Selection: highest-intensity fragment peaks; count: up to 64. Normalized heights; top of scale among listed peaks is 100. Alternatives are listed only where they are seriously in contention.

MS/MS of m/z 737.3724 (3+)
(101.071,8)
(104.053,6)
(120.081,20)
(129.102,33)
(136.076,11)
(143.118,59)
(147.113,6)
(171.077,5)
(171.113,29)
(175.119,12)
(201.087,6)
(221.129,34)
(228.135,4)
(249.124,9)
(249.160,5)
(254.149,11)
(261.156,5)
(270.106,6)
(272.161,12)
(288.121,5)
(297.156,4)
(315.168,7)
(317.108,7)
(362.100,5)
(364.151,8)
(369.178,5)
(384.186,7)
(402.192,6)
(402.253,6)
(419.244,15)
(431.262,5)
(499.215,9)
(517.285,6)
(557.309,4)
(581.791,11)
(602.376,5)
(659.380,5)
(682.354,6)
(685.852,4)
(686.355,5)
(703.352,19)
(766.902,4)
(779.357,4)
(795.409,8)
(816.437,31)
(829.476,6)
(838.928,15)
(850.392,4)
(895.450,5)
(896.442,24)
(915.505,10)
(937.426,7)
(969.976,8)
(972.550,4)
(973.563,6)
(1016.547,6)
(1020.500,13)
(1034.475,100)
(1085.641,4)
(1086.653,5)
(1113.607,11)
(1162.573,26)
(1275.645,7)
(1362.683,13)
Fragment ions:
mz,ion
175.119,y1 +R
419.244,y3 +LM
779.357,y6 +NMD
850.392,y7 +A
937.426,y8 +S
1034.475,y9 +P
1162.573,y10 +K
581.791,y10++
1275.645,y11 +I
1362.683,y12 +S
766.902,y14++ +GI
795.409,y15++ +G
969.976,y18++ +FDS
1020.500,y19++ +T
171.113,b2 +GI
272.161,b3 +T
838.928,b17++
896.442,b18++ +D
254.149,b3-H2O
143.118,a2
221.129,internal TF-CO
228.135,internal GGI
249.124,internal TF
315.168,internal SGGI
317.108,internal DSGG
364.151,internal TFD
104.053,Imm-M
120.081,Imm-F
Sequences that fit:
1. GITFDSGGISIKPSANMDLMR (99%)
Theoretical neutral mass: 2209.0871 Da
Mass error: +3.7 ppm
Matched intensity: 63%
Cleavages seen: 14 of 20
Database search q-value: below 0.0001
From protein: Cytosol aminopeptidase (DPMN_167154, A0A9D4IYI9)
Protein positions: 266-286
Neutral mass: 2209.095 Da
Residues whose order the peaks leave open: G1-I2, F4-S6, G8-I9, N16-M17, L19-M20
Looks chimeric with: MDDPTVLWDQVR/2 at m/z 737.85, with b3 362.100, y5 703.352, y6 816.437, y7 915.505, y9 1113.607

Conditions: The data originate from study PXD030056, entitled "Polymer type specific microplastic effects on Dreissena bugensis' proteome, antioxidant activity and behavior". Sample from Dreissena rostriformis bugensis. Conditions of this sample: material: digestive gland. The sample was digested using trypsin. Spectrometer: Q Exactive HF-X.